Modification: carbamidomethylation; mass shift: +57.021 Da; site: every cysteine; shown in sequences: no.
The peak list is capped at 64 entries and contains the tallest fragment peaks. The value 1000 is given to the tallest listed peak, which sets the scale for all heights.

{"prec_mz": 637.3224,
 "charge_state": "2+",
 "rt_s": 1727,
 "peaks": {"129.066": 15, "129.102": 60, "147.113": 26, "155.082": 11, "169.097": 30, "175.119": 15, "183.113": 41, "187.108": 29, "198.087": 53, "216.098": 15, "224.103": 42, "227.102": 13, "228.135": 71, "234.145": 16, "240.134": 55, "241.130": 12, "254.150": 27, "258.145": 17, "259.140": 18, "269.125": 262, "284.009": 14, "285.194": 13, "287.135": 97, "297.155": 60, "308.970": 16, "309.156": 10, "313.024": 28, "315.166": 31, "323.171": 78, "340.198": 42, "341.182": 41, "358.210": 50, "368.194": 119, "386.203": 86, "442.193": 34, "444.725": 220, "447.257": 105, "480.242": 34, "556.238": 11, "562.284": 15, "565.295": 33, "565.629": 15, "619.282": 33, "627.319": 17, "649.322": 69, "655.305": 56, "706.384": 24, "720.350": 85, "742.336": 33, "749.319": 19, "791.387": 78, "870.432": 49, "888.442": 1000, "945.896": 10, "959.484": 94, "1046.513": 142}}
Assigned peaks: 129.07 (b2), 129.10 (y1-18), 147.11 (y1), 169.10 (AP internal), 187.11 (VS internal), 228.14 (b3), 234.15 (y2), 240.13 (APA internal), 258.15 (AVS internal), 297.16 (b4-18), 315.17 (b4), 358.21 (a5), 368.19 (b5-18), 386.20 (b5), 442.19 (PAASD internal), 444.73 (y10(2+)), 447.26 (y5), 480.24 (y11(2+)), 562.28 (y6), 649.32 (y7), 720.35 (y8), 791.39 (y9), 870.43 (y10-18), 888.44 (y10), 959.48 (y11), 1046.51 (y12)
ID: GAVSAPAASDGGVSK (0.99)
Elemental formula: C52H88N16O21
Calculated mass: 1272.6310 Da
Precursor mass error: -0.6 ppm
Intensity explained: 70%
Cleavages seen: 11 of 14
Precursor neutral mass: 1272.630 Da
Order taken from the database: G1-A2, G11-V13

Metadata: The sample is from Homo sapiens. Peptides were fragmented with HCD.